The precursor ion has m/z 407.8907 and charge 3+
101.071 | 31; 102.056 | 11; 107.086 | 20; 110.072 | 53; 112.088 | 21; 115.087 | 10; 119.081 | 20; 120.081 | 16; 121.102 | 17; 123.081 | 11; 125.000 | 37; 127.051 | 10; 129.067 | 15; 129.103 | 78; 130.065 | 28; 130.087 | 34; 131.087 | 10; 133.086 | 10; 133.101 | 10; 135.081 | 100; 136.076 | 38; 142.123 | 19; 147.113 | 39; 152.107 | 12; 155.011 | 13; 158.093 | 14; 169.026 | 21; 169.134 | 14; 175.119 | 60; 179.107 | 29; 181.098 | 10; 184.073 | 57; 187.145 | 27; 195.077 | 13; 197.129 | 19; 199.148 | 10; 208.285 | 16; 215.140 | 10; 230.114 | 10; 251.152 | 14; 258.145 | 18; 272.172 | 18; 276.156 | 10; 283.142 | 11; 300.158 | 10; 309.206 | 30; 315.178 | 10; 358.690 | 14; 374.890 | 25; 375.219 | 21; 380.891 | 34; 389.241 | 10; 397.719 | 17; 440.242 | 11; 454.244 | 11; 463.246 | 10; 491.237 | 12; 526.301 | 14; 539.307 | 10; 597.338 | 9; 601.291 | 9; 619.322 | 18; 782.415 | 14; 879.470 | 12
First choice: LTQPGQAHLEK (confidence 99%)
Chemical formula: C53H88N16O17 | Precursor error: -0.9 ppm | Matched intensity: 31% | Cleavages seen: 8 of 10 | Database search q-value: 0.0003 | Source protein: Nucleoside diphosphate kinase (ndk-1, Q9UUY8) | Position in protein: 40-50 | Species: Neurospora crassa | Neutral mass: 1220.650 Da
Assignments:
101.071  immonium Q
102.056  immonium E
110.072  immonium H
129.103  y1-H2O
130.087  y1-NH3
147.113  y1
187.145  a2
197.129  b2-H2O
215.140  b2
258.145  y2-H2O
276.156  y2
283.142  QPG internal
389.241  y3
491.237  PGQAH internal
526.301  y4
597.338  y5
782.415  y7
879.470  y8

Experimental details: Species of origin: Neurospora crassa. Recorded for this sample: strain: FGSC 2489; genotype: wild type; medium: Vogel's salts, pre-grown on 2% sucrose; treatment: D-galacturonic acid + L-rhamnose; dose: 1 mM each; time: 2 minute; extract: IMAC phosphopeptide enrichment. Proteins were proteolysed with trypsin. MS used: Q Exactive.